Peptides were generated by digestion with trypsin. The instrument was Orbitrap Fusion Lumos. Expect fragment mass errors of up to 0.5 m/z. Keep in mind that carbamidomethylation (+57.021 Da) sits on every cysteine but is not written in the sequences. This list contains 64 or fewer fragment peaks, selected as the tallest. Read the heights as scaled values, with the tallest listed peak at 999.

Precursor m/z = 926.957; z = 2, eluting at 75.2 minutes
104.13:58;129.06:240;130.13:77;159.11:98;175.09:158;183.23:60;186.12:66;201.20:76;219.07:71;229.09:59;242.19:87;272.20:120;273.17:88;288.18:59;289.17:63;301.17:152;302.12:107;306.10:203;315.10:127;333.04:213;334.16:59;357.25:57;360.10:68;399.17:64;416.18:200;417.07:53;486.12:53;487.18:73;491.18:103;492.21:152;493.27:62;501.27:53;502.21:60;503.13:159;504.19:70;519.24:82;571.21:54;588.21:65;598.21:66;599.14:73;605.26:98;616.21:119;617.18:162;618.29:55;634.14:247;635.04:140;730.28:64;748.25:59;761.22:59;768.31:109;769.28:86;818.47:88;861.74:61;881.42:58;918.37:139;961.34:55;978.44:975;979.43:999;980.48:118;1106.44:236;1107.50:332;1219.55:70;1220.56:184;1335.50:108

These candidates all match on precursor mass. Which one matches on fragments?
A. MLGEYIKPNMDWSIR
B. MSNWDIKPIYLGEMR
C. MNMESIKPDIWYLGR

Answer B: MSNWDIKPIYLGEMR. Number of matched b and y ions: 4 for A, 16 for B and 2 for C.

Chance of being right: 99%
Peak identities: 175.09 is y1, 306.10 is y2, 492.21 is y4, 605.26 is y5, 768.31 is y6, 881.42 is y7, 978.44 is y8, 1106.44 is y9, 1219.55 is y10, 219.07 is b2, 333.04 is b3, 519.24 is b4, 634.14 is b5, 288.18 is y2-H2O, 289.17 is y2-NH3, 588.21 is y5-NH3, 961.34 is y8-NH3, 315.10 is b3-H2O, 501.27 is b4-H2O, 502.21 is b4-NH3, 616.21 is b5-H2O, 617.18 is b5-NH3, 730.28 is b6-NH3, 491.18 is a4, 1220.56 is a10, 159.11 is imm(W), 493.27 is y4 isotope, 618.29 is b5-NH3 isotope